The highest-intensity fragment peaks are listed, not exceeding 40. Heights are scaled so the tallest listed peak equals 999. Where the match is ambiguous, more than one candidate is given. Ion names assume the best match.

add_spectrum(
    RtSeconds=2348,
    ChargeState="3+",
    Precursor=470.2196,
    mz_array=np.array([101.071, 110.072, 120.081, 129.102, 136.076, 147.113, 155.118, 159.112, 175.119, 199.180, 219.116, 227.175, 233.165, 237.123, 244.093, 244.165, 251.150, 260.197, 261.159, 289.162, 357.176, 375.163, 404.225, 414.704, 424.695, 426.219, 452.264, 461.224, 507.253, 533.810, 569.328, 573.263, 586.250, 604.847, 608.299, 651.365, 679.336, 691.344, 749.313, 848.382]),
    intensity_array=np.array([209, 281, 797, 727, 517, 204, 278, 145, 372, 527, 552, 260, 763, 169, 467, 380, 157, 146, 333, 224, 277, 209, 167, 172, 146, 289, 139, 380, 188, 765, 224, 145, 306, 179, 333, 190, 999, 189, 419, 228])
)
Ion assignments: y1 +R (175.119) | y3 +GG (289.162) | y4 +H (426.219) | y5 +C(cam) (586.250) | y6 +Y (749.313) | y7 +V (848.382) | y7^2+ (424.695) | y10-NH3^2+ (573.263) | a2 (219.116) | Imm-Q (101.071) | Imm-H (110.072) | Imm-Y (136.076)
Top hit: M(ox)VQSVVYC(cam)HGGR (very high)
Modifications: oxidation on M1 and carbamidomethylation on C8 | Formula: C58H93N19O18S2 | Cleavages seen: 6 of 11 | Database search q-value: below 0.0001 | Taxon: Mus musculus | Observed mass: 1407.637 Da

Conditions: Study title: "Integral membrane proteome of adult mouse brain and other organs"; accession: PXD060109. The sample under study is from Mus musculus. The sample: genotype: wild type; material: forebrain; extract: integral membrane fraction (carbonate-extracted); time: adult. The sample was digested using trypsin.